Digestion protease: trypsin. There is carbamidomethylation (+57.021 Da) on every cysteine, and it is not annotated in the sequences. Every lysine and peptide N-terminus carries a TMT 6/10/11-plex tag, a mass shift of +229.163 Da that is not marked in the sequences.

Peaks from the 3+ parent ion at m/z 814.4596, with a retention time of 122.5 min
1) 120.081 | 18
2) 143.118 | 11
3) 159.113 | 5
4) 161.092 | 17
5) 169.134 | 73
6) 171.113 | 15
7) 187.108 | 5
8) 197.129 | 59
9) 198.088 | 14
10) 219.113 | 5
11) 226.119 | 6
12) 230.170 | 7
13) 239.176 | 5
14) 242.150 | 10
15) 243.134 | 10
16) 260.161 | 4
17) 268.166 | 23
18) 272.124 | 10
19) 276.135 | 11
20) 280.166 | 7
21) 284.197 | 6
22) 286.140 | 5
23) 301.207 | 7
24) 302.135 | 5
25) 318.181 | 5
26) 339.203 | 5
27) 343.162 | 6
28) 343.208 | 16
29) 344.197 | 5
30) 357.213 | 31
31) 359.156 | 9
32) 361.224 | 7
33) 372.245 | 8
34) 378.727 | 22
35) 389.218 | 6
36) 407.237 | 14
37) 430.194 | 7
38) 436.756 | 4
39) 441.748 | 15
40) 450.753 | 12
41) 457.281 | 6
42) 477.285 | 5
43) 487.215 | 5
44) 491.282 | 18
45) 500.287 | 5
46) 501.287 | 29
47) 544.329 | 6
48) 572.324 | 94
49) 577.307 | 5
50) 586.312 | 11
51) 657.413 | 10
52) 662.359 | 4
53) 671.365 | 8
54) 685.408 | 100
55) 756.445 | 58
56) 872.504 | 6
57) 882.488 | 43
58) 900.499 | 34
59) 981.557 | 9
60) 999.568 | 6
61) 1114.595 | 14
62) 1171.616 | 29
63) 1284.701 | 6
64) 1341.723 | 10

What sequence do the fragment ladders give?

The precursor appears at m/z 814.4596 with charge 3+; its neutral mass is 2440.357 Da.

y series, read from the C-terminus, beginning at water plus a proton (19.018):
y2 161.092: +142.074 = perhaps A + A
y3 260.161: +99.069 = V
y4 357.213: +97.052 = P
Final y -> MH+: 2084.15 = a gap that this step does not resolve

b ladder (N-terminus first), start = proton (1.007):
b1 301.207: +300.200 = A with the terminal +229.16
b2 372.245: +71.038 = A
b3 501.287: +129.042 = E
b4 572.324: +71.037 = A
b5 685.408: +113.084 = L/I
b6 756.445: +71.037 = A
b8 900.499: +144.054 = possibly G + S (order not shown)
b9 999.568: +99.069 = V
b10 1114.595: +115.027 = D
b11 1171.616: +57.021 = G
b12 1284.701: +113.085 = L/I
b13 1341.723: +57.022 = G

The complement of y 357.213 lies 743.44 from b 1341.723: a gap that this step does not resolve

Putting the steps together: AAEALA[144.054 Da]VDGLG[743.44 Da]PV[142.074 Da]. This is not a full sequence. Leu and Ile weigh the same, so both are written L.

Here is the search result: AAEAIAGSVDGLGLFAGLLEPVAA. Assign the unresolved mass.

144.054 = GS (calculated 144.053)
743.44 = LFAGLLE (calculated 743.422)
142.074 = AA (calculated 142.074)
Total: 2440.342 Da calculated, 2440.357 Da from the precursor.

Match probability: 99%
Annotation:
| m/z | ion |
|---|---|
| 685.41 | b5 |
| 572.32 | b4 |
| 169.13 | int. PV-CO |
| 197.13 | int. PV |
| 756.45 | b6 |
| 882.49 | b8-H2O |
| 900.50 | b8 |
| 357.21 | y4 |
| 1171.62 | b11 |
| 501.29 | b3 |
| 268.17 | int. PVA |
| 120.08 | immonium F |
| 161.09 | y2 |
| 171.11 | int. GL |
| 1114.60 | b10 |
| 143.12 | int. GL-CO |
| 276.14 | int. FAG |
| 1341.72 | b13 |
| 657.41 | a5 |
| 243.13 | int. LE |
| 242.15 | y3-H2O |
| 272.12 | int. AEA |
| 359.16 | int. GSVD |
| 981.56 | b9-H2O |
| 372.25 | b2 |
| 301.21 | b1 |
| 230.17 | whole tag |
| 389.22 | int. GLFA |
| 999.57 | b9 |
| 343.16 | int. DGLG |
| 284.20 | int. LGL |
| 872.50 | a8 |
| 544.33 | a4 |
| 1284.70 | b12 |
| 219.11 | int. FA |
| 159.11 | int. SV-CO |
| 187.11 | int. SV |
| 318.18 | int. GLF |
| 302.14 | int. SVD |
| 339.20 | y4-H2O |
| 286.14 | int. DGL |
| 260.16 | y3 |